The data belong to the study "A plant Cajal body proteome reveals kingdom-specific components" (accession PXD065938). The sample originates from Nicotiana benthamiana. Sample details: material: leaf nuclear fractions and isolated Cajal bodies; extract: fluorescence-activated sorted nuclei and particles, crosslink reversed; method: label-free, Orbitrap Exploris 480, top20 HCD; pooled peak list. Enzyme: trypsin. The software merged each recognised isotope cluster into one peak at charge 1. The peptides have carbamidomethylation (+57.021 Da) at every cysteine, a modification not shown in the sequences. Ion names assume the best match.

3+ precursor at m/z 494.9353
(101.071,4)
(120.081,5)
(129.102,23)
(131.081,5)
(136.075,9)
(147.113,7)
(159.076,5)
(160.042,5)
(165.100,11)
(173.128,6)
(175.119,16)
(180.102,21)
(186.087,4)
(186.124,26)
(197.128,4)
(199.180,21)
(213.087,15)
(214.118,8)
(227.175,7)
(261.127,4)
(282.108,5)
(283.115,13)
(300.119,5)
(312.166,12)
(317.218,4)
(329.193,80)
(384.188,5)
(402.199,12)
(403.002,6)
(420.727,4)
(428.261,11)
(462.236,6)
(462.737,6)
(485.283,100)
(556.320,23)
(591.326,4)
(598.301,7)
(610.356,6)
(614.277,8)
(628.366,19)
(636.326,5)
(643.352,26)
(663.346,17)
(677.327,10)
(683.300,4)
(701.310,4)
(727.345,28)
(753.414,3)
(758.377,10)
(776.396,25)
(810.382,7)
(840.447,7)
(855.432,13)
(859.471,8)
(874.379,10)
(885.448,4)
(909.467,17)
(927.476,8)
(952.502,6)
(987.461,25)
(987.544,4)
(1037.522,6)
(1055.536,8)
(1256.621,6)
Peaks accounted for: int GT-28 131.081; int GT 159.076; y3(2+) 165.100; y1 175.119; int VP 197.128; a2 199.180; int PD 213.087; b2 227.175; int PDS-18 282.108; int PDS 300.119; y3-17 312.166; y3 329.193; int KN(+0.98)GT 402.199; b8(2+) 420.727; y4 428.261; y5 485.283; y6 556.320; b6-18 610.356; b6 628.366; y7 643.352; y8 758.377; b8 840.447; y9 855.432; b9-18 909.467; b9 927.476; b11-18 1037.522; b11 1055.536; y13 1256.621
Best candidate: LLKN(+0.98)GTPDSAGVPGR, probability 95%
Modifications: deamidation on N4
Chemical formula: C63H107N19O22
Calculated monoisotopic mass: 1481.7838 Da
Error: +0.2 ppm
Explained intensity: 58%
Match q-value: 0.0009
Residues whose order the peaks leave open: K3-T6, P13-G14